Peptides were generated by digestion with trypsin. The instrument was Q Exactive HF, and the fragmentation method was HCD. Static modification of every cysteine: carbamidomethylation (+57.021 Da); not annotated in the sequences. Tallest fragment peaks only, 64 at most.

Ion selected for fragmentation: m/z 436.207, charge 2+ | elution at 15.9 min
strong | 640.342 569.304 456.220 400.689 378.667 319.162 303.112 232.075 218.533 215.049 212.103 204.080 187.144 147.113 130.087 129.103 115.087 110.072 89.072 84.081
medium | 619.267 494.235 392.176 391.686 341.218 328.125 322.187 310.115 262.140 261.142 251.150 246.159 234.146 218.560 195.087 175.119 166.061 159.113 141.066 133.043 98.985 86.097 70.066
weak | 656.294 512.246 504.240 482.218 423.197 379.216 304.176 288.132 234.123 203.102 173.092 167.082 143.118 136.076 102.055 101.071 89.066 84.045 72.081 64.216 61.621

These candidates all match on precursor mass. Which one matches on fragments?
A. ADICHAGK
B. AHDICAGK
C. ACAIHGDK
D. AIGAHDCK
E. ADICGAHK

C - ACAIHGDK. Matched b and y ions: 2 for A, 2 for B, 9 for C, 2 for D and 2 for E.

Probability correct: 99%
Peak identities:
84.08 imm. K-NH3
86.10 imm. L/I
110.07 imm. H
129.10 y1-H2O
130.09 y1-NH3
133.04 imm. C(cam)
147.11 y1
195.09 internal-HG
204.08 a2
232.08 b2
251.15 internal-IH
262.14 y2
303.11 b3
310.12 internal-HGD
319.16 y3
322.19 internal-AIH
391.69 y7-H2O++
392.18 y7-NH3++
400.69 y7++
423.20 internal-IHGD
456.22 y4
482.22 internal-CAIH
569.30 y5
640.34 y6